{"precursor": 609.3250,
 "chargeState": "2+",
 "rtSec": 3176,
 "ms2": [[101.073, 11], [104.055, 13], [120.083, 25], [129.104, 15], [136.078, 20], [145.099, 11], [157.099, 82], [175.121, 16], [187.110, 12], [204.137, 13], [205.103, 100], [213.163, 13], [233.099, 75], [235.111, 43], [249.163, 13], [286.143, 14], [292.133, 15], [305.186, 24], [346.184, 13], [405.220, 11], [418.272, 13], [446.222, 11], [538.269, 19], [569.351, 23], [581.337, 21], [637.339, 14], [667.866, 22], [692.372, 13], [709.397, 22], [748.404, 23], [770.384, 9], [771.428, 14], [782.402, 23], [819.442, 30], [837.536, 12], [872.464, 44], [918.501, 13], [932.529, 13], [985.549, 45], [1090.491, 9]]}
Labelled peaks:
- 101.073: imm Q
- 104.055: imm M
- 129.104: y_1-H2O
- 136.078: imm Y
- 187.110: y_2-NH3
- 204.137: y_2
- 205.103: a_2
- 233.099: b_2
- 292.133: internal YQ
- 305.186: y_3
- 346.184: b_3
- 405.220: internal LYQ
- 418.272: y_4
- 581.337: y_5
- 692.372: y_6-NH3
- 709.397: y_6
- 872.464: y_7
- 985.549: y_8
Peptide: TMLYQYLTGK (99%)
Molecular formula: C56H88N12O16S | Calculated mass: 1216.6162 Da | Precursor error: +15.8 ppm | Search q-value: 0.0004 | Protein match: DNA primase (dnaG, A0A7Z8G463) | Location: 169-178 | Order taken from the database: T1-M2, G9-K10

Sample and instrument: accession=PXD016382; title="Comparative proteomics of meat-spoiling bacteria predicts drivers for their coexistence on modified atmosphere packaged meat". Sample conditions: material: bacterial cells; medium: meat simulation medium; time: exponential growth phase. Digestion: trypsin. Fragmentation: HCD; instrument: Q Exactive HF-X.